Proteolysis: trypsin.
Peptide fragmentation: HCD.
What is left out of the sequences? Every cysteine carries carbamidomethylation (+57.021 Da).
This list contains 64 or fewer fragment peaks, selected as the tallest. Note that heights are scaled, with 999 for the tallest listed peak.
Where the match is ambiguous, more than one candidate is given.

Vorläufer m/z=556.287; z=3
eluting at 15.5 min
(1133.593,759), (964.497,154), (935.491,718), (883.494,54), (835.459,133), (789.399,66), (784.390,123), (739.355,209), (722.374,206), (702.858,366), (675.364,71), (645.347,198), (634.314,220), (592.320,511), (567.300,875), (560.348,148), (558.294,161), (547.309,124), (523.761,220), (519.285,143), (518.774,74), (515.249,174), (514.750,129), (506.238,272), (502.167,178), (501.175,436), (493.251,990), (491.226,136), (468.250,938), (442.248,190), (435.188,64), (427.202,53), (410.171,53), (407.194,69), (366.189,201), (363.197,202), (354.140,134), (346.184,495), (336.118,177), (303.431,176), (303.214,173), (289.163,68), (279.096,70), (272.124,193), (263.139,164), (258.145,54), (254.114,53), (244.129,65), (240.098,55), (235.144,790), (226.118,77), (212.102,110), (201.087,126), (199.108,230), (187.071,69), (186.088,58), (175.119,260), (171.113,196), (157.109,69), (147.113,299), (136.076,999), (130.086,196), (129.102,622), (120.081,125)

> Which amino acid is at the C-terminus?
That is arginine (R).

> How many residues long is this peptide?
Residues: 14.

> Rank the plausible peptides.
VYDGVPTPYDKEKR - almost certain, 99%

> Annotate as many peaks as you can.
[(175.12, "y1"), (303.21, "y2"), (560.35, "y4"), (935.49, "y7"), (468.25, "y7²⁺"), (518.77, "y8²⁺"), (1133.59, "y9"), (567.30, "y9²⁺"), (645.35, "y11²⁺"), (702.86, "y12²⁺"), (784.39, "y13²⁺"), (263.14, "b2"), (435.19, "b4"), (157.11, "y1-H2O"), (558.29, "y9-H2O²⁺"), (235.14, "a2"), (407.19, "a4"), (171.11, "PT-CO internal"), (199.11, "PT internal"), (244.13, "DK internal"), (258.15, "KE internal"), (272.12, "DGV internal"), (279.10, "YD internal"), (336.12, "YDG internal"), (136.08, "imm. Y")]
Likely co-fragmented peptide: EGANM(ox)VFGGGR, charge 2, m/z 555.75; its peaks: b2 187.07, y3 289.16, y4 346.18, y5 493.25, y6 592.32, y7 739.36